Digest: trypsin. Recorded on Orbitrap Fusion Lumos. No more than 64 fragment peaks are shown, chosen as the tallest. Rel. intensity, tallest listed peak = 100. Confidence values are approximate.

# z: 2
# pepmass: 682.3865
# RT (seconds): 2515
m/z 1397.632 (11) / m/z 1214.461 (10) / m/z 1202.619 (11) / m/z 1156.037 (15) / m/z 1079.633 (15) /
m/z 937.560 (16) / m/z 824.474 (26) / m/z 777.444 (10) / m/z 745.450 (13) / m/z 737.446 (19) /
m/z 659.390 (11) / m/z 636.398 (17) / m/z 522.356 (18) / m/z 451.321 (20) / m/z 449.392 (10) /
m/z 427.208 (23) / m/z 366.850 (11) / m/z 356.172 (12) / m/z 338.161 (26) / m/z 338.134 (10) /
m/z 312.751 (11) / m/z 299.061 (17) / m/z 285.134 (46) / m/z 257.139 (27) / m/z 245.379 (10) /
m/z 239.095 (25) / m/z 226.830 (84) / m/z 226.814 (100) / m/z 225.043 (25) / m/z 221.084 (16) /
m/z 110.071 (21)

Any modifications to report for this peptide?
Yes. Modification(s): a TMTpro tag on K10.

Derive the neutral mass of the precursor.
It is 1362.758 Da, since (m/z − 1.00728) × 2 gives that value.

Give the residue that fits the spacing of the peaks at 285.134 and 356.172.
Spacing 71.038 -> alanine (A), residue mass 71.037.

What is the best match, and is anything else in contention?
HFAALSTNAK(tmtpro)
ID confidence: firm
Runners-up: none found

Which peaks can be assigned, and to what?
- Imm-H, 110.071
- a2, 257.139
- b2, 285.134
- b3-H2O, 338.161
- b3, 356.172
- b4, 427.208
- y1, 451.321
- y2, 522.356
- y3, 636.398
- y4, 737.446
- y5, 824.474
- y6, 937.560
- y8, 1079.633

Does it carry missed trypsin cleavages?
No, none.

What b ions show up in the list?
b2, b3 and b4.

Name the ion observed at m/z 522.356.
The peak at m/z 522.356 belongs to y2, i.e. the last 2 residues (AK), charge 1+.

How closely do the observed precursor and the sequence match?
Referenced to the computed m/z of 682.3863, the error is +0.3 ppm.